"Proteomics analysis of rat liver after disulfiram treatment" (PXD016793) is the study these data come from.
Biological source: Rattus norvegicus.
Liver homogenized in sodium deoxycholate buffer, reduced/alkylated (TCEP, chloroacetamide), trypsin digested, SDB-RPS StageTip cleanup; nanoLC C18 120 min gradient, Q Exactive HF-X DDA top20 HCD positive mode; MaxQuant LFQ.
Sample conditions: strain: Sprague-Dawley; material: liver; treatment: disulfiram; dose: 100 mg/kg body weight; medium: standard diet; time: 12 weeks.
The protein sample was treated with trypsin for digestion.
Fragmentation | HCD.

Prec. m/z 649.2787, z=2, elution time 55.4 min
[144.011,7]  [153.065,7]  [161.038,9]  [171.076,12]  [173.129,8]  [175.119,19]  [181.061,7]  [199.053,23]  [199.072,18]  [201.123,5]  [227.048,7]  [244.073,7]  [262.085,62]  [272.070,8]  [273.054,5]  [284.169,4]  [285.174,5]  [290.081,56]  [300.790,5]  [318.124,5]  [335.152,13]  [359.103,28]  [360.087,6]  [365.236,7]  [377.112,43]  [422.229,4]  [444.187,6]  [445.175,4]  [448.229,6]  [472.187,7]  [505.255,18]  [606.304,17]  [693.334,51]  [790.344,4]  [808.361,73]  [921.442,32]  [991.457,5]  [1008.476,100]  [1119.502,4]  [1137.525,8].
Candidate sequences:
1. C(cam)ESLDSTGLC(cam)R (99%)
Theoretical neutral mass: 1296.5438 Da
Precursor error: -0.8 ppm
Bond coverage: 10 of 10
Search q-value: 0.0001
Neutral mass: 1296.543 Da
Residues whose order the peaks leave open: none
Marked peaks:
y9 1008.476
y7 808.361
a2 262.085
b2 290.081
y6 693.334
b3 377.112
y8 921.442
b3-H2O 359.103
y1 175.119
y4 505.255
y5 606.304
y2 335.152
internal SL-CO 173.129
y10 1137.525
b2-H2O 272.070
b4-H2O 472.187
y3 448.229
y9-NH3 991.457
internal SL 201.123
y2-NH3 318.124
y10-H2O 1119.502
y7-H2O 790.344